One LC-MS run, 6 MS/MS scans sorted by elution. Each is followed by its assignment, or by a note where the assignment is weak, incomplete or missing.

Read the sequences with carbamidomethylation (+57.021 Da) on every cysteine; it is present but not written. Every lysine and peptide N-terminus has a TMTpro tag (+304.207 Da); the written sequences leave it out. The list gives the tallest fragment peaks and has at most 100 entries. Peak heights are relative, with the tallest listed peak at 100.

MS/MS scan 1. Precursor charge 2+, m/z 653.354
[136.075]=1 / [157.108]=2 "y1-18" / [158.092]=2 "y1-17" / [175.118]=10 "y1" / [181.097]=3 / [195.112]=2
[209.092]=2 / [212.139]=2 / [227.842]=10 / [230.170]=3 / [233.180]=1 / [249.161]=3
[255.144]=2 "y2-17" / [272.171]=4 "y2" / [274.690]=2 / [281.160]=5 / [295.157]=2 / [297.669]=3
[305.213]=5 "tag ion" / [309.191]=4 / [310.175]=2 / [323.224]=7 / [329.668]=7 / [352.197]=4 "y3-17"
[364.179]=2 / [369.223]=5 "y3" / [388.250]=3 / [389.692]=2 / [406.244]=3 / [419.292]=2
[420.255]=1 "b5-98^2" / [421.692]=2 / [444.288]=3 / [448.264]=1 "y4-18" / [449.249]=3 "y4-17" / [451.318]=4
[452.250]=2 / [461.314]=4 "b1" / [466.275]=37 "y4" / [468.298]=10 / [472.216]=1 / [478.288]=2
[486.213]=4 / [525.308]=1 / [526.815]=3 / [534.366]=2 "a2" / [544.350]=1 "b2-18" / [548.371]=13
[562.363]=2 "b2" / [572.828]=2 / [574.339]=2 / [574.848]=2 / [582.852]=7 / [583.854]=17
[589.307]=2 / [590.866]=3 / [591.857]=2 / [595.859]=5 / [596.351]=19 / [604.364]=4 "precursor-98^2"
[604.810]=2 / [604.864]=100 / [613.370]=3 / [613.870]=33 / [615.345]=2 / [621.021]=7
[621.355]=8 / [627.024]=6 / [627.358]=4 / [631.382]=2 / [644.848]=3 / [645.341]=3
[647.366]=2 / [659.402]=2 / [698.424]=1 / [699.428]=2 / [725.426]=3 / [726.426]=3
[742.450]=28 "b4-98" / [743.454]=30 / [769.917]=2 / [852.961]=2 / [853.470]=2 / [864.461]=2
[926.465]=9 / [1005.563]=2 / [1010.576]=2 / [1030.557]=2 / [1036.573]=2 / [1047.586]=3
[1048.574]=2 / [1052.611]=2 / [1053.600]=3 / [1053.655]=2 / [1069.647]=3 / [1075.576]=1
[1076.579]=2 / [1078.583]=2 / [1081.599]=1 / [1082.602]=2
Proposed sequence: RTPT(ph)PPPR
Est. probability: 98%
Other contenders: -
Theoretical neutral mass: 1304.6927 Da
Explained intensity: 21%
Backbone bonds with an ion: 6 of 7
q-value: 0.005
Order taken from the database: P3-T4

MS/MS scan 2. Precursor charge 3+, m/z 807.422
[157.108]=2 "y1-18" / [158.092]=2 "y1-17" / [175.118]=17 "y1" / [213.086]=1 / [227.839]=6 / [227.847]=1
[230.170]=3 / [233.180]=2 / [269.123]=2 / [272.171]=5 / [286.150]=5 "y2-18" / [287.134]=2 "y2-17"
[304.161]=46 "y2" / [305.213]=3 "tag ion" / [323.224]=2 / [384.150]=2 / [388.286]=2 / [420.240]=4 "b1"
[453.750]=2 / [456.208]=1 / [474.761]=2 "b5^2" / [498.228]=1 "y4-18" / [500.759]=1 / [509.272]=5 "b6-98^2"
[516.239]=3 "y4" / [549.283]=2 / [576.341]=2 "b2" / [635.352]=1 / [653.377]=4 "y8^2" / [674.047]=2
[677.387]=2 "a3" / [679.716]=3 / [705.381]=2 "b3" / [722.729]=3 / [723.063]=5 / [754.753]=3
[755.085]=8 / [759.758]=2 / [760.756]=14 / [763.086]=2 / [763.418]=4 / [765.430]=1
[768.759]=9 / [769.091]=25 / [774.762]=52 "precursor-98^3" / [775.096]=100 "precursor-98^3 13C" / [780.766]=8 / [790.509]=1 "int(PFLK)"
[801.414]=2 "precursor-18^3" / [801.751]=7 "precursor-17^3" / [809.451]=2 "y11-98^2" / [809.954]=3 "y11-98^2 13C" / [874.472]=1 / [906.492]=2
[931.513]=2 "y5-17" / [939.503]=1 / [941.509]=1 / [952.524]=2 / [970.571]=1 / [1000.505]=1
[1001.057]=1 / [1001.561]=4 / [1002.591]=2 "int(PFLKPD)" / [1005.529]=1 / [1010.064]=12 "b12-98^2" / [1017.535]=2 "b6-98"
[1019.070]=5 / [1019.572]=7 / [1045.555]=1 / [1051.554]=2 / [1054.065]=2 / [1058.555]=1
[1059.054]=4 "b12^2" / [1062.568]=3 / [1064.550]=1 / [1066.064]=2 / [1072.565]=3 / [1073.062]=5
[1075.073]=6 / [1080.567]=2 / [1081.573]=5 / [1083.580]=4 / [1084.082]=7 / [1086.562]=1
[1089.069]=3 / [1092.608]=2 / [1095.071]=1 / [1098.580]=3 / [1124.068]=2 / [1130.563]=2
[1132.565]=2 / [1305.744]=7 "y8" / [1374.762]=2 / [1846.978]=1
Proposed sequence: DRESRS(ph)PFLKPDER
Est. probability: 99%
Other contenders: -
Theoretical neutral mass: 2419.2506 Da
Explained intensity: 58%
Backbone bonds with an ion: 8 of 13
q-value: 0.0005
Order taken from the database: S4-R5, P7-K10, P11-D12

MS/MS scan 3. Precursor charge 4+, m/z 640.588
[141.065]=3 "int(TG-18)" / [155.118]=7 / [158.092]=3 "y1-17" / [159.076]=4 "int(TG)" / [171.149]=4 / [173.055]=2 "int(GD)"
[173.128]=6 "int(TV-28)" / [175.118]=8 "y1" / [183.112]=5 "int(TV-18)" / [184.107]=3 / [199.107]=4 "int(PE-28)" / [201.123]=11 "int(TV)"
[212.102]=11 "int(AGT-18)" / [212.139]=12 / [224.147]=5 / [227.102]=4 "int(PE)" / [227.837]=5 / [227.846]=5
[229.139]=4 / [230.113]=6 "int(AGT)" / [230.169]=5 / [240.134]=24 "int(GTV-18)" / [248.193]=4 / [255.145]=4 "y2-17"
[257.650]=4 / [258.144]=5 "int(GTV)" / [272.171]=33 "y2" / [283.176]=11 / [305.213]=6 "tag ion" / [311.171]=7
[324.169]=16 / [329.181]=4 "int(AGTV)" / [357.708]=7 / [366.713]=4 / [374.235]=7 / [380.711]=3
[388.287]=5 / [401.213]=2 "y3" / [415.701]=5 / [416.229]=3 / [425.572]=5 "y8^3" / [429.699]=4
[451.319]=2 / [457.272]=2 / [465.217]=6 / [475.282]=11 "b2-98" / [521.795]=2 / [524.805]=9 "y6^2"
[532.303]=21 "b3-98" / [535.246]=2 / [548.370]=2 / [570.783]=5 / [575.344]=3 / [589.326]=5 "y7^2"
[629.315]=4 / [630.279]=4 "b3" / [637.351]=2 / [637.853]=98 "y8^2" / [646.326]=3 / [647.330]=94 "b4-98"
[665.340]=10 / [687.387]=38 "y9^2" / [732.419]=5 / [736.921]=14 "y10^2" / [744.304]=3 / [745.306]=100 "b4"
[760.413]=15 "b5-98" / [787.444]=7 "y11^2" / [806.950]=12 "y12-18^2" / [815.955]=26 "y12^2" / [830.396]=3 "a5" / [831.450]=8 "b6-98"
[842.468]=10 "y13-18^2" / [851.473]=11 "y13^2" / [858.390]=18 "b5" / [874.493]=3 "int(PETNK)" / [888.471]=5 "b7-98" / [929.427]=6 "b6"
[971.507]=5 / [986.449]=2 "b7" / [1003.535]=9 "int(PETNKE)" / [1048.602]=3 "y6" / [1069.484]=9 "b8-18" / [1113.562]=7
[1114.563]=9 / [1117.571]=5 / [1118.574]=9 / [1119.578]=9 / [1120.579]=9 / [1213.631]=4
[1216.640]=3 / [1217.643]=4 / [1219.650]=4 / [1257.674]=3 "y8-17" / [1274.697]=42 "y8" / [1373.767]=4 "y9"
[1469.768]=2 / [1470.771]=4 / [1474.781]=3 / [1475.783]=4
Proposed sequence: S(ph)TGDIAGTVVPETNKEPR
Est. probability: 90%
Other contenders: ST(ph)GDIAGTVVPETNKEPR (prob. 10%)
Theoretical neutral mass: 2558.3238 Da
Explained intensity: 74%
Backbone bonds with an ion: 13 of 17
Order taken from the database: S1-G3, T13-K15

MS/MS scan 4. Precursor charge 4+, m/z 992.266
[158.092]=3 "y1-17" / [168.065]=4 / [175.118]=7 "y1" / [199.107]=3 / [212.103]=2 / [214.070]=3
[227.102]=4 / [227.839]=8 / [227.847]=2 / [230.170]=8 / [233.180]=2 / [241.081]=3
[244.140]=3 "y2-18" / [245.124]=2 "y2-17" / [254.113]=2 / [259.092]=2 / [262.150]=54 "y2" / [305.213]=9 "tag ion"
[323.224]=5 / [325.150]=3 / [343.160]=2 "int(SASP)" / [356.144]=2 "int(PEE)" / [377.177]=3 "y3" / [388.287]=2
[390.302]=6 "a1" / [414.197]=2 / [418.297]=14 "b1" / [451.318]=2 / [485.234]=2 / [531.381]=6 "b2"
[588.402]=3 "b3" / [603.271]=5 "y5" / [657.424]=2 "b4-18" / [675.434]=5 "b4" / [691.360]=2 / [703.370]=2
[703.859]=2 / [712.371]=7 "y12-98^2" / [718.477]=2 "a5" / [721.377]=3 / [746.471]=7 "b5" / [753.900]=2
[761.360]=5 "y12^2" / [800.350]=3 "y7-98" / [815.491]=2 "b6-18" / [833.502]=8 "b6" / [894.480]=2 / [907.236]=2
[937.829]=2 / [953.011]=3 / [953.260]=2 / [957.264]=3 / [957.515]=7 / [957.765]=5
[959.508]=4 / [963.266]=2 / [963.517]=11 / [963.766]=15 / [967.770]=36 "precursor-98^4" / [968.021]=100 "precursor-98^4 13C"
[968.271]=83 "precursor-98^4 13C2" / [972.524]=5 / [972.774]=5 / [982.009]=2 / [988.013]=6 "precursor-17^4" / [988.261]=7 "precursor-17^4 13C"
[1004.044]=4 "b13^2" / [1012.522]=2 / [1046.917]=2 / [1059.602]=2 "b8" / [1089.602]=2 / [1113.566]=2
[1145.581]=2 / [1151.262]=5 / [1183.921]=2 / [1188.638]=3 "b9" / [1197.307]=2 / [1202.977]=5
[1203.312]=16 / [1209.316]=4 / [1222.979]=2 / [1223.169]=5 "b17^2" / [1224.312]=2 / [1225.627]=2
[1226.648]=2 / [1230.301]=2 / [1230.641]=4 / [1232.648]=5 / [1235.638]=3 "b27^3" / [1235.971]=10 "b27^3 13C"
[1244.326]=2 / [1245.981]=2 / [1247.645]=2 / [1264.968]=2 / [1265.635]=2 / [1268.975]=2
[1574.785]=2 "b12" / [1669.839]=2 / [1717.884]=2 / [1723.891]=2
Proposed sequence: ILGSASPEEEQEKPILDRPTRIS(ph)QPEDSR
Est. probability: 85%
Other contenders: ILGSASPEEEQEKPILDRPT(ph)RISQPEDSR (prob. 15%)
Theoretical neutral mass: 3965.0392 Da
Explained intensity: 66%
Backbone bonds with an ion: 15 of 28
Order taken from the database: P7-E8, E10-E12, P14-D17, R18-Q24, P25-E26

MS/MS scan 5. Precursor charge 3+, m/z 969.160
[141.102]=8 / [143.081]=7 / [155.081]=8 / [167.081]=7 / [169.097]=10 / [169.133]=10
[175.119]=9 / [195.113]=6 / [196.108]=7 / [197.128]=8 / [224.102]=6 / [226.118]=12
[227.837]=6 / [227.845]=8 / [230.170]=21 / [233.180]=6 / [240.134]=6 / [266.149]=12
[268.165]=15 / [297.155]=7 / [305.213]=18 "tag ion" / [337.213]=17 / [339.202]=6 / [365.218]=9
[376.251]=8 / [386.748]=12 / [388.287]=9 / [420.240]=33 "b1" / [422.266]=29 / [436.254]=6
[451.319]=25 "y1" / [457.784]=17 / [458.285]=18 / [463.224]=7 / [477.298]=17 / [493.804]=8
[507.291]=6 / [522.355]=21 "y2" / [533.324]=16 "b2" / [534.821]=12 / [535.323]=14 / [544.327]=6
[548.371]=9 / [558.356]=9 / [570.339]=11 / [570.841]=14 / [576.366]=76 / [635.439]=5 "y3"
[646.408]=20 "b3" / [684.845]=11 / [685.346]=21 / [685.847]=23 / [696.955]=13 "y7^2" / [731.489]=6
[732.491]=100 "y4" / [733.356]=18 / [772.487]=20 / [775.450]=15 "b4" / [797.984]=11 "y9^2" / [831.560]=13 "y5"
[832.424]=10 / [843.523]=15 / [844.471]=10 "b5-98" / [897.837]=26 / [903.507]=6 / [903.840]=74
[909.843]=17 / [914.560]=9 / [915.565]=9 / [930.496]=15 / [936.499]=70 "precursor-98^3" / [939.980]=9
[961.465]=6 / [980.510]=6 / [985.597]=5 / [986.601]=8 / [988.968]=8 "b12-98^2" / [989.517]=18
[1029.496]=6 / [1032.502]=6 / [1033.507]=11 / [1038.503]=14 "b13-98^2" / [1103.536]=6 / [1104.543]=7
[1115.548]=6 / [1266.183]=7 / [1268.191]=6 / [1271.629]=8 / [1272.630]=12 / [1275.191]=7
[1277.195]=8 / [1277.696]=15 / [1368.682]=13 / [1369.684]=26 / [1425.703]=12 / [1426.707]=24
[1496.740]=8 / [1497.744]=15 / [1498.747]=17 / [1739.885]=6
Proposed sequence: DLLES(ph)SS(ph)DSDEKVPLAK
Est. probability: 35%
Other contenders: DLLES(ph)S(ph)SDSDEKVPLAK (prob. 35%); DLLESS(ph)S(ph)DSDEKVPLAK (prob. 20%)

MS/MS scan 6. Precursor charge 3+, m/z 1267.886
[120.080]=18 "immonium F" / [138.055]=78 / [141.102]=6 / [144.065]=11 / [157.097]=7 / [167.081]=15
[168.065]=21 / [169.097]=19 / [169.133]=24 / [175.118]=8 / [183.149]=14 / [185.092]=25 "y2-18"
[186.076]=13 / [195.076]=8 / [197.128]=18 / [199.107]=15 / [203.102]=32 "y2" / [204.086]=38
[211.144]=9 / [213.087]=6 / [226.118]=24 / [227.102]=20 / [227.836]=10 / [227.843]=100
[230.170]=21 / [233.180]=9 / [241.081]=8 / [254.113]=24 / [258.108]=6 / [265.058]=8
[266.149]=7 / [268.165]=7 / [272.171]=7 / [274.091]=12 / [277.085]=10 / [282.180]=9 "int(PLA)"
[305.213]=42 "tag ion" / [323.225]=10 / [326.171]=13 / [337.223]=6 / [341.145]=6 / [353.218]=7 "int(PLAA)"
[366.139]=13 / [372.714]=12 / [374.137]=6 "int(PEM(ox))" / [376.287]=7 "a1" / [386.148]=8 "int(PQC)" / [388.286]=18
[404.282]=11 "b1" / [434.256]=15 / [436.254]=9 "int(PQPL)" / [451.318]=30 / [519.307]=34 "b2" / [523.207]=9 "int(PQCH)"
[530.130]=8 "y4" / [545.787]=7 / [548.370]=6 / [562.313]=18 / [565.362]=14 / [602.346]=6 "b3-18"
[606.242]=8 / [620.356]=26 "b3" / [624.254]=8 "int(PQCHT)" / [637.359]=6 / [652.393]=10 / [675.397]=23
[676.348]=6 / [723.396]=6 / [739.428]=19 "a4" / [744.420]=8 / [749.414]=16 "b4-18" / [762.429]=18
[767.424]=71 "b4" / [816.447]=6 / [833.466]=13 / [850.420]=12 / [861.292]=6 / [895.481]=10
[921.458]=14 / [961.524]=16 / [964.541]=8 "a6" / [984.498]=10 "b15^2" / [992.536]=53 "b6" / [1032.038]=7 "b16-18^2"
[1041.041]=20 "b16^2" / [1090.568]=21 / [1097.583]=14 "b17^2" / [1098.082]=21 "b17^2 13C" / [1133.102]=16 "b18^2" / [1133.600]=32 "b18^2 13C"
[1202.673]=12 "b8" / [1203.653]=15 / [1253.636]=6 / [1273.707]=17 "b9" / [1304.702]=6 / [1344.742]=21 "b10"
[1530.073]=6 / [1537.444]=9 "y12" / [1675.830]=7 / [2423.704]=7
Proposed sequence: VDTFPQPLAAPQCHTLLAPEM(ox)EDNEM(ox)S(ph)CSP
Est. probability: 45%
Other contenders: VDTFPQPLAAPQCHTLLAPEM(ox)EDNEM(ox)SCS(ph)P (prob. 45%)

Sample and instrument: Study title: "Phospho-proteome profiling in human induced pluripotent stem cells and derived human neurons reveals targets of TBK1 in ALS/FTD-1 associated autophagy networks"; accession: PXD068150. Species of origin: Homo sapiens. The sample: method: TMTpro 18-plex, Orbitrap HCD MS2. Cleavage enzyme: trypsin. Peptides were fragmented with HCD.